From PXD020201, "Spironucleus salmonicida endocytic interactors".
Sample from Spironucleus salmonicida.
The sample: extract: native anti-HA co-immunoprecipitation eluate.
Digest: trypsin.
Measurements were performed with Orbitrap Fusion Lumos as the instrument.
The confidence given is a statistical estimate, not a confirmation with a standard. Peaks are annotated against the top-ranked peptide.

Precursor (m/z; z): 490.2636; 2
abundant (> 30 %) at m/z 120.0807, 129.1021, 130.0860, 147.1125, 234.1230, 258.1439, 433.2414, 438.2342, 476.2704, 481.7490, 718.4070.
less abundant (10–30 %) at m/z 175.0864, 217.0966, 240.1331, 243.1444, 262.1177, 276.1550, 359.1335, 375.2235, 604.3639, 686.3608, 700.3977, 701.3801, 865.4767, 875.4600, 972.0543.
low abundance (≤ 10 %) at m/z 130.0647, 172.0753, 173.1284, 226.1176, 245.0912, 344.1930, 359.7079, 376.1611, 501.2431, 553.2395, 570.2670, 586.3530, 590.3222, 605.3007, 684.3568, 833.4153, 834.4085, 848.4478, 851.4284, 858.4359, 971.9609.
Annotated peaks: 147.11: y1 +K | 276.16: y2 +E | 375.22: y3 +V | 476.27: y4 +T | 604.36: y5 +K | 718.41: y6 +N | 359.71: y6++ | 865.48: y7 +F | 433.24: y7++ | 262.12: b2 +NF | 376.16: b3 +N | 605.30: b5 +KT | 833.42: b7 +VE | 129.10: y1-H2O | 130.09: y1-NH3 | 258.14: y2-H2O | 586.35: y5-H2O | 700.40: y6-H2O | 701.38: y6-NH3 | 848.45: y7-NH3 | 245.09: b2-NH3 | 359.13: b3-NH3 | 686.36: b6-H2O | 234.12: a2 | 481.75: parent-NH3++ | 243.14: internal NK | 344.19: internal NKT | 120.08: imm F
Putative peptide: NFNKTVEK
Match probability: 99%
Mods: none
Chemical formula: C43H70N12O14
Calculated mass: 978.5134 Da
Intensity explained: 78%
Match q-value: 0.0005
Precursor neutral mass: 978.513 Da
Stretches of unproven order: none